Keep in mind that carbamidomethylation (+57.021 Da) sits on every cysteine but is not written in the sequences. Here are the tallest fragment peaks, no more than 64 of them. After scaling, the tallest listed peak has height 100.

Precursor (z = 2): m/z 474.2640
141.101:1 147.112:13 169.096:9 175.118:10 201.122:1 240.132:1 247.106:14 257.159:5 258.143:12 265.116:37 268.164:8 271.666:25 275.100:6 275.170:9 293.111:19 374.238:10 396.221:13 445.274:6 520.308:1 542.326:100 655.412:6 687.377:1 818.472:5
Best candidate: EYIPAVQK
How sure: 0.99
PTMs: none
Molecular formula: C44H70N10O13
Calculated mass: 946.5124 Da
Precursor mass error: +1.1 ppm
Bonds covered: 7 of 7
Precursor neutral mass: 946.513 Da
Peak labels:
147.112 → y1
275.170 → y2
374.238 → y3
445.274 → y4
542.326 → y5
271.666 → y5++
655.412 → y6
818.472 → y7
293.111 → b2
257.159 → y2-H2O
258.143 → y2-NH3
275.100 → b2-H2O
265.116 → a2
141.101 → PA-CO internal
169.096 → PA internal
268.164 → PAV internal
396.221 → PAVQ internal

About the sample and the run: Sample conditions: organism: Homo sapiens; material: dental calculus (archaeological); extract: SP3 protein extraction, trypsin digest. The peptides come from proteins digested with trypsin. Instrument for these spectra: Q Exactive.